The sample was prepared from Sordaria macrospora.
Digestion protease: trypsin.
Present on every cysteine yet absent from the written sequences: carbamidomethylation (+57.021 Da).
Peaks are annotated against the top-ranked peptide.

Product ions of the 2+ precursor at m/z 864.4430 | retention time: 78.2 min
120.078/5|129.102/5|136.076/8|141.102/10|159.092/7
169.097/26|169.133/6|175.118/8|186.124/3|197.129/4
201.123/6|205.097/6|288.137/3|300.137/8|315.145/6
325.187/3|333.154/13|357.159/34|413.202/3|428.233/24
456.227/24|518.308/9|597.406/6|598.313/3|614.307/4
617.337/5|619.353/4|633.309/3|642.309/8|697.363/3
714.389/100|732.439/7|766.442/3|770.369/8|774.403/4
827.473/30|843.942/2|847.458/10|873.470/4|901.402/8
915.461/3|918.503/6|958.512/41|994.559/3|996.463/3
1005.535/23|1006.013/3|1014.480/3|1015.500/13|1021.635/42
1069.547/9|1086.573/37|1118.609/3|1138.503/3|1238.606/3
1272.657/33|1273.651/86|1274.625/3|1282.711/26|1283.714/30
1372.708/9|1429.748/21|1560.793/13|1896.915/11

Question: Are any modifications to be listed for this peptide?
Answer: No modification to report.

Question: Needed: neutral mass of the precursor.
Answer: Multiplying (m/z − 1.00728) by 2 gives a neutral mass of 1726.871 Da.

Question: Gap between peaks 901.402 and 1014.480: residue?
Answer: Delta = 113.078; match: leucine or isoleucine (L/I) (residue mass 113.084).

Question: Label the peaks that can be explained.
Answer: y1 175.118, y6 617.337, y7 714.389, y8 827.473, y9 958.512, y10 1086.573, y11 1272.657, b2 169.097, b3 300.137, b4 357.159, b5 456.227, b6 642.309, b7 770.369, b8 901.402, b9 1014.480, y7-NH3 697.363, y10-NH3 1069.547, a2 141.102, a5 428.233, a6 614.307, IS internal 201.123, MGV internal 288.137, WQ internal 315.145, imm(W) 159.092

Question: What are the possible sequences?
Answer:
- PAMGVWQMLPGANISR - confident, 99%

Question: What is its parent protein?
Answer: HpcH/HpaI aldolase/citrate lyase domain-containing protein (SMACR_02816, A0A8S9A1U6), residues 65 to 80.

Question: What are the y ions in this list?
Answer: y1, y6, y7, y8, y9, y10 and y11.

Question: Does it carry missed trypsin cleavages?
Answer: There are none.